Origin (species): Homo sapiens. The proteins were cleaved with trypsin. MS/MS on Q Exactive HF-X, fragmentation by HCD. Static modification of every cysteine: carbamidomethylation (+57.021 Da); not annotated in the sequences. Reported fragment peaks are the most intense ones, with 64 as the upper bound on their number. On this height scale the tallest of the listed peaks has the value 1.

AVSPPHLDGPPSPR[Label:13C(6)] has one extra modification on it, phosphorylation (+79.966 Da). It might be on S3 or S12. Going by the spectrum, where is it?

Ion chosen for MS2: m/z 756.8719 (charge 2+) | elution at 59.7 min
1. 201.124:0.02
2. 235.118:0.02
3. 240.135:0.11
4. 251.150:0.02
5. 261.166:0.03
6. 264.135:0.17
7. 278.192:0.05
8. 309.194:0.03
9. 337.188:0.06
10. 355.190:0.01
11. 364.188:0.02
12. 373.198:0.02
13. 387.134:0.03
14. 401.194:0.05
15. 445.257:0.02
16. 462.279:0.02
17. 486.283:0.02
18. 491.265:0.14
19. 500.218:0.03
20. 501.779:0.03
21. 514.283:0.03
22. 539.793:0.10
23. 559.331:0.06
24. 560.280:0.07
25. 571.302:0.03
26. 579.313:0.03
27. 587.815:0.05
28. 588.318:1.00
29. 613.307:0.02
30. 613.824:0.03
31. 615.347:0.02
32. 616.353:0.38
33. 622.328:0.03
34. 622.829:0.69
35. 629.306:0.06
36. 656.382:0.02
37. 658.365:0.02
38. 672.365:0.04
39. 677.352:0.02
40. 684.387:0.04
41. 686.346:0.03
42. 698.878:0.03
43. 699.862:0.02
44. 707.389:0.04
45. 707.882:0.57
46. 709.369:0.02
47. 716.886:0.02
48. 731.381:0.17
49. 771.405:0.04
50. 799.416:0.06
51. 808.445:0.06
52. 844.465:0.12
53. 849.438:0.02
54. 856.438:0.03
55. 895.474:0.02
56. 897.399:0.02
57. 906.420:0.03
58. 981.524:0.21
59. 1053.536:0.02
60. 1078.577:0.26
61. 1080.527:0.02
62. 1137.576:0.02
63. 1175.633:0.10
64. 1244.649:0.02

The modification must be on S3, not on S12, to fit y11^2 at 588.318, y6 at 616.353 and y10 at 1078.577. The modification is on S3: AVS[Phospho]PPHLDGPPSPR[Label:13C(6)].

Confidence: very high
Fragment ions:
588.318 y11^2
622.829 y12-H3PO4^2
707.882 precursor-H3PO4^2
616.353 y6
1078.577 y10
981.524 y9
731.381 y7
491.265 y9^2
844.465 y8
240.135 b3-H3PO4
1175.633 y11
539.793 y10^2
559.331 y5
799.416 b8-H3PO4
337.188 b4-H3PO4
278.192 y2
672.365 y13-H3PO4^2
684.387 b7-H3PO4
579.313 y11-H2O^2
856.438 b9-H3PO4
571.302 b6-H3PO4
261.166 y2-NH3
462.279 y4
1244.649 y12-H3PO4
235.118 internal PH
251.150 internal HL
1137.576 b12-H3PO4
445.257 internal PPHL